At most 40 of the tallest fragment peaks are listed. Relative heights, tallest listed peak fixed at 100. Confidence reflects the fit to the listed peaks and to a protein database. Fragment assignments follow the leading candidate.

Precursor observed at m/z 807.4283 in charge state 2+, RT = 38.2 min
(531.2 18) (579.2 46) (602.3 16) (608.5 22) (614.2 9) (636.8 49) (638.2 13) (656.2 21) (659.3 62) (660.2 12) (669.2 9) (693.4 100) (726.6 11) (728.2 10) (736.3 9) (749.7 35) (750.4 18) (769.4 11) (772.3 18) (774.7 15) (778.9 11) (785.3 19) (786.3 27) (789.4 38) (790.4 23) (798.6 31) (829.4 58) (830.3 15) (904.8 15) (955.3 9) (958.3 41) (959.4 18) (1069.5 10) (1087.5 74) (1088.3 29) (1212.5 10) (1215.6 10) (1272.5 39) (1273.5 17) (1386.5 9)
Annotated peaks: y13 2+ = 693.4 | y10 = 1087.5 | y6 = 659.3 | y8 = 829.4 | y12 2+ = 636.8 | y9 = 958.3 | y12 = 1272.5 | y14 2+ = 749.7 | p-H2O 2+ = 798.6 | y10 isotope = 1088.3 | y11 2+ = 608.5 | b6 = 656.2 | b7 = 785.3 | y7 = 772.3 | y4 = 531.2 | y9 isotope = 959.4 | y12 isotope = 1273.5 | y5 = 602.3 | y8 isotope = 830.3 | b6-H2O = 638.2 | y6 isotope = 660.2 | y10-H2O = 1069.5 | y11 = 1215.6 | b12 = 1212.5 | b9 = 955.3
Likeliest peptide: DIIGKEEGLGAENLR
Match confidence: 99%
Chemical formula: C68H116N20O25; Monoisotopic mass: 1612.8420 Da; Precursor error: -0.0 ppm; Share of listed intensity explained: 74%; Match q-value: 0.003; Protein's organism: Mus musculus; Residues whose order the peaks leave open: N13-R15

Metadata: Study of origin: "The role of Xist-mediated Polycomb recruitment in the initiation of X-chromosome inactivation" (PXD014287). The sample derives from Mus musculus. The study asks how Xist RNA repeat regions recruit Polycomb complexes during the start of X-chromosome loss of activity, using Xist-inducible mutants in male mouse embryonic stem cells. ChIRP-MS captured the proteins bound to full-length Xist and to Xist lacking the B and C repeats after doxycycline induction at day 3 of differentiation, with uninduced full-length cells as the negative control. Only one run, the ΔB+C induced sample, is deposited here. Sample conditions: strain: male embryonic stem cells, Xist-TetOP; material: differentiating embryonic stem cells; treatment: doxycycline (Xist induction); dose: 1.5 µg/ml; time: day 3 of differentiation; medium: LIF withdrawal differentiation medium (DMEM, 10% FBS); extract: Xist ChIRP pull-down, SDS-PAGE separated. Proteolysis: trypsin. The data come from LTQ Orbitrap Velos. Fragment tolerance: 0.5 m/z.